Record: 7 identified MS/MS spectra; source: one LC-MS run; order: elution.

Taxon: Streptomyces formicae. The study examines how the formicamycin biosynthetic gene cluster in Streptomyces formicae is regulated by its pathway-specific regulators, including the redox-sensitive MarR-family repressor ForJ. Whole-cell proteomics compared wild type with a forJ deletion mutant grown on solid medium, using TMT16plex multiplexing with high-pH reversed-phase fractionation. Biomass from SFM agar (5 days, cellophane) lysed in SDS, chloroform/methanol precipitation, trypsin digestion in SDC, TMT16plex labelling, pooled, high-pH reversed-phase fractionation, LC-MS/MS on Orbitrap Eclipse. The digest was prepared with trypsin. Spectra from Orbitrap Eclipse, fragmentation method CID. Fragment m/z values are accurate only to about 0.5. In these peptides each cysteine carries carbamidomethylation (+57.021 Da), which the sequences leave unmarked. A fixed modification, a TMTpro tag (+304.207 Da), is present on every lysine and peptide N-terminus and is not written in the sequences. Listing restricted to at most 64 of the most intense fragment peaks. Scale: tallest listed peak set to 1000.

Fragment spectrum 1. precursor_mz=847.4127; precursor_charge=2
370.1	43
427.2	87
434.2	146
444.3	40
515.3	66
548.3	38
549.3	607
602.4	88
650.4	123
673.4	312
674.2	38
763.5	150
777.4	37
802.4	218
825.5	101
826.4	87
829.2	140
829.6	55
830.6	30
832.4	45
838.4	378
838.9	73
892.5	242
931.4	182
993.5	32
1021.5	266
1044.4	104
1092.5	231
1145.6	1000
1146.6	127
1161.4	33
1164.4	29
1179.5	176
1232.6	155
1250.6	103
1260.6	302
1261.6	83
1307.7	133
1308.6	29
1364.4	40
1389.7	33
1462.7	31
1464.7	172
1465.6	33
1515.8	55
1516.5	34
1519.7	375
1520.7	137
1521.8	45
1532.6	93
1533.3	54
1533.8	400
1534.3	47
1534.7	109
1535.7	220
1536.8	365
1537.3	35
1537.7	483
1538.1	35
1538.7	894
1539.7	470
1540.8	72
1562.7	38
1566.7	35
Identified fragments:
444.3 → y4
515.3 → y5 +A
602.4 → y6 +S
673.4 → y7 +A
802.4 → y8 +E
931.4 → y9 +E
1044.4 → y10 +I
1145.6 → y11 +T
1260.6 → y12 +D
434.2 → b1 +E
549.3 → b2 +D
650.4 → b3 +T
763.5 → b4 +I
892.5 → b5 +E
1021.5 → b6 +E
1092.5 → b7 +A
1179.5 → b8 +S
1250.6 → b9 +A
1307.7 → b10 +G
1519.7 → b12 +PD
370.1 → y3-17
427.2 → y4-17
1161.4 → b8-18
1232.6 → b9-18
993.5 → a6
838.4 → precursor-18^2+
674.2 → y7 M+1
1146.6 → y11 M+1
1261.6 → y12 M+1
1308.6 → b10 M+1
1520.7 → b12 M+1
Candidate: EDTIEEASAGPDR, 99%
Modified residues: only the fixed ones; Calculated monoisotopic mass: 1692.8127 Da; Bond coverage: 11 of 12; Organism: Streptomyces formicae

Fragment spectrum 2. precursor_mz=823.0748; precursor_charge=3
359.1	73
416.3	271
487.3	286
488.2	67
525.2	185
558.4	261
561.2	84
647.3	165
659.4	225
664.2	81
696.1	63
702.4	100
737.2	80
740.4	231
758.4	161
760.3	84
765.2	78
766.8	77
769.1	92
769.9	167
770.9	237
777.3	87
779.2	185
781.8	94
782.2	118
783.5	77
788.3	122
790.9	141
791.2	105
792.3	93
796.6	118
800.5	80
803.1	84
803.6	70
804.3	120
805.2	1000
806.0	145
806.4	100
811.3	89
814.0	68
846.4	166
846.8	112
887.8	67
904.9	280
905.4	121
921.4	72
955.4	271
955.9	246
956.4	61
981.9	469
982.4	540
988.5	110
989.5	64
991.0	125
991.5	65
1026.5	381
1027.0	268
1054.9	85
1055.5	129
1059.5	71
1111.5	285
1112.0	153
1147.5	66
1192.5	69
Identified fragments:
359.1 → y3 +IAR
416.3 → y4 +G
487.3 → y5 +A
558.4 → y6 +A
659.4 → y7 +T
758.4 → y8 +V
988.5 → y10 +TE
1059.5 → y11 +A
921.4 → b6
1192.5 → b9 +AEA
790.9 → b13^2+
904.9 → b15^2+ +EV
955.4 → b16^2+ +T
991.0 → b17^2+ +A
1026.5 → b18^2+ +A
1055.5 → b19^2+ +G
1111.5 → b20^2+ +I
696.1 → b11-18^2+
846.4 → b14-18^2+
982.4 → b17-18^2+
740.4 → b12^2+ or y8-18
488.2 → y5 M+1
989.5 → y10 M+1
Candidate: DDVADTAEATDATEVTAAGIAR, 90%
Modified residues: only the fixed ones; Calculated monoisotopic mass: 2466.2046 Da; Bond coverage: 12 of 21; Organism: Streptomyces formicae

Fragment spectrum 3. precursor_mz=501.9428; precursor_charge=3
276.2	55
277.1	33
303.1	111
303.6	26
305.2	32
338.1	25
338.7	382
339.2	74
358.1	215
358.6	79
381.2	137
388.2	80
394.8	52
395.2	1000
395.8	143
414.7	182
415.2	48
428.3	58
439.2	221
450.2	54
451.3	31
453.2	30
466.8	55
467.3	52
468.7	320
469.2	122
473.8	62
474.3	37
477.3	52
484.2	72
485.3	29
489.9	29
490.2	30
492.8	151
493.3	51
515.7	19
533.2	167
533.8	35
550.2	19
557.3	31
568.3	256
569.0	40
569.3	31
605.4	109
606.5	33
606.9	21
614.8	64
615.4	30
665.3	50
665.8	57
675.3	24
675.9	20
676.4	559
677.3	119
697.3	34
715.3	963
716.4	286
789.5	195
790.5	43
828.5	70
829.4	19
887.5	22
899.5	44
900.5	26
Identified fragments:
276.2 → y2 +TR
439.2 → y3 +Y
568.3 → y4 +E
715.3 → y5 +F
358.1 → y5^2+
828.5 → y6 +I
414.7 → y6^2+
899.5 → y7 +A
450.2 → y7^2+
477.3 → b2 +TA
605.4 → b3 +Q
676.4 → b4 +A
338.7 → b4^2+
789.5 → b5 +I
395.2 → b5^2+
468.7 → b6^2+ +F
533.2 → b7^2+ +E
614.8 → b8^2+ +Y
665.3 → b9^2+ +T
606.5 → b3 M+1
677.3 → b4 M+1
716.4 → y5 M+1
790.5 → b5 M+1
829.4 → y6 M+1
900.5 → y7 M+1
Candidate: TAQAIFEYTR, 99%
Modified residues: only the fixed ones; Calculated monoisotopic mass: 1502.8054 Da; Bond coverage: 8 of 9; Organism: Streptomyces formicae

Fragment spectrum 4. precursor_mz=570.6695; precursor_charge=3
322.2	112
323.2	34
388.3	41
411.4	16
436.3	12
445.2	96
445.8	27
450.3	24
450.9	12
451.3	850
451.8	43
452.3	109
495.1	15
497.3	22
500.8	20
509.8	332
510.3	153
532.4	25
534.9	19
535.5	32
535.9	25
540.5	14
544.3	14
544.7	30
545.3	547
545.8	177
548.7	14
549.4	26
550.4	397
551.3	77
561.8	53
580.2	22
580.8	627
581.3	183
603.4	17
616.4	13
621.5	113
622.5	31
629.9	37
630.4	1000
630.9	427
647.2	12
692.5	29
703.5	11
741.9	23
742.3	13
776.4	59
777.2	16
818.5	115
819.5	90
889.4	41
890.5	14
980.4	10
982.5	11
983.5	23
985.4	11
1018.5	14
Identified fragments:
451.3 → y1 +K
550.4 → y2 +V
621.5 → y3 +A
692.5 → y4 +A
776.4 → b4
889.4 → b5 +I
445.2 → b5^2+
1018.5 → b6 +E
509.8 → b6^2+
545.3 → b7^2+ +A
580.8 → b8^2+ +A
630.4 → b9^2+ +V
500.8 → b6-18^2+
551.3 → y2 M+1
622.5 → y3 M+1
777.2 → b4 M+1
890.5 → b5 M+1
Candidate: NLDEIEAAVK, 99%
Modified residues: only the fixed ones; Calculated monoisotopic mass: 1708.9856 Da; Bond coverage: 6 of 9; Organism: Streptomyces formicae

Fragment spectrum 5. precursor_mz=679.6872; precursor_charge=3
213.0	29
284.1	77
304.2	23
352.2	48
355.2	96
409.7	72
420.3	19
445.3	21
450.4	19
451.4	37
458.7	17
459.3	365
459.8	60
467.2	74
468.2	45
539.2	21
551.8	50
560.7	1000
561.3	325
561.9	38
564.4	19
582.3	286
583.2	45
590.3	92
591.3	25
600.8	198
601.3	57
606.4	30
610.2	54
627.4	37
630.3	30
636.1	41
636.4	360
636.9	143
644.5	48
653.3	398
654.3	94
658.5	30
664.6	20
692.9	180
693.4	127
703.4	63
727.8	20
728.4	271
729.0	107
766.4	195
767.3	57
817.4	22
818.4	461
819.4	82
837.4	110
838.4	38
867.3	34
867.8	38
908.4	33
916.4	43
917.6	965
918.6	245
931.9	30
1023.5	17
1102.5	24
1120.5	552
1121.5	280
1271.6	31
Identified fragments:
304.2 → y2 +ER
467.2 → y3 +Y
582.3 → y4 +D
653.3 → y5 +A
766.4 → y6 +I
837.4 → y7 +A
908.4 → y8 +A
1023.5 → y9 +D
1120.5 → y10 +P
560.7 → y10^2+
610.2 → y11^2+ +V
420.3 → b1 +D
590.3 → b3 +LG
703.4 → b4 +I
818.4 → b5 +D
917.6 → b6 +V
459.3 → b6^2+
600.8 → b9^2+ +PDA
1271.6 → b10 +A
636.4 → b10^2+
692.9 → b11^2+ +I
728.4 → b12^2+ +A
931.9 → b15^2+ +DYE
1102.5 → y10-18
551.8 → y10-18^2+
627.4 → b10-18^2+
583.2 → y4 M+1
591.3 → b3 M+1
654.3 → y5 M+1
767.3 → y6 M+1
838.4 → y7 M+1
918.6 → b6 M+1
1121.5 → y10 M+1
Candidate: DLGIDVPDAAIADYER, 99%
Modified residues: only the fixed ones; Calculated monoisotopic mass: 2036.0387 Da; Bond coverage: 14 of 15; Organism: Streptomyces formicae

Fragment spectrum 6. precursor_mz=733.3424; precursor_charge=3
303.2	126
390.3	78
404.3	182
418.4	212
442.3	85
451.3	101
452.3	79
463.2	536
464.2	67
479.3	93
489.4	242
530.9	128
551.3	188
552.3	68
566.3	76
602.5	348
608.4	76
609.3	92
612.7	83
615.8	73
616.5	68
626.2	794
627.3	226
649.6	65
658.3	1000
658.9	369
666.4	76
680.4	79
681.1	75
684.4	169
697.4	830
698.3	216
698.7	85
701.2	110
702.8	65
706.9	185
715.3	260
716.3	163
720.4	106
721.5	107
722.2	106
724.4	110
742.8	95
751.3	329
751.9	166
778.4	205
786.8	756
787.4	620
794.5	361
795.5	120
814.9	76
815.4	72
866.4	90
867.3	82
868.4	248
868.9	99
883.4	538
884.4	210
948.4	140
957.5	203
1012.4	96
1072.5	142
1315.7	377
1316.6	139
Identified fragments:
303.2 → y2 +QR
463.2 → y3 +C
626.2 → y4 +Y
697.4 → y5 +A
883.4 → y6 +W
442.3 → y6^2+
702.8 → y10^2+
404.3 → b1 +V
551.3 → b2 +F
608.4 → b3 +G
794.5 → b4 +W
957.5 → b5 +Y
479.3 → b5^2+
1072.5 → b6 +D
1315.7 → b8 +NE
658.3 → b8^2+
751.3 → b9^2+ +W
786.8 → b10^2+ +A
868.4 → b11^2+ +Y
948.4 → b12^2+ +C
609.3 → y4-17
680.4 → y5-17
866.4 → y6-17
815.4 → y12-18^2+
1012.4 → y7 or b13^2+
464.2 → y3 M+1
552.3 → b2 M+1
627.3 → y4 M+1
698.3 → y5 M+1
795.5 → b4 M+1
884.4 → y6 M+1
1316.6 → b8 M+1
Candidate: VFGWYDNEWAYCQR, 99%
Modified residues: only the fixed ones; Calculated monoisotopic mass: 2197.0012 Da; Bond coverage: 11 of 13; Organism: Streptomyces formicae

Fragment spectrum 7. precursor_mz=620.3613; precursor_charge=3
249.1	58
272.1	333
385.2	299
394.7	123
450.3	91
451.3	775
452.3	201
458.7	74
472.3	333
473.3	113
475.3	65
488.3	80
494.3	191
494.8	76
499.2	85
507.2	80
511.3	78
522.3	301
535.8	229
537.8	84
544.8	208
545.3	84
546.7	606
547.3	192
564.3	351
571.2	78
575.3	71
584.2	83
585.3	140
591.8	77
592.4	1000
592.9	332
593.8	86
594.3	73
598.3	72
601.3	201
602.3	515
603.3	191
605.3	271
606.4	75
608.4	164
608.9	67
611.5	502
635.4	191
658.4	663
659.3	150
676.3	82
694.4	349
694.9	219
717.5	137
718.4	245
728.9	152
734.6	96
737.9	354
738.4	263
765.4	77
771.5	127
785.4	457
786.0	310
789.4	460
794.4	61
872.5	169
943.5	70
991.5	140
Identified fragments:
272.1 → y2 +PR
385.2 → y3 +L
472.3 → y4 +S
658.4 → y5 +W
771.5 → y6 +L
872.5 → y7 +T
943.5 → y8 +A
717.5 → b4
494.3 → b7^2+ +AQA
544.8 → b8^2+ +T
601.3 → b9^2+ +L
694.4 → b10^2+ +W
737.9 → b11^2+ +S
794.4 → b12^2+ +L
592.4 → b9-18^2+
728.9 → b11-18^2+
785.4 → b12-18^2+
473.3 → y4 M+1
659.3 → y5 M+1
Candidate: LVAEAQATLWSLPR, 90%
Modified residues: only the fixed ones; Calculated monoisotopic mass: 1858.0637 Da; Bond coverage: 8 of 13; Organism: Streptomyces formicae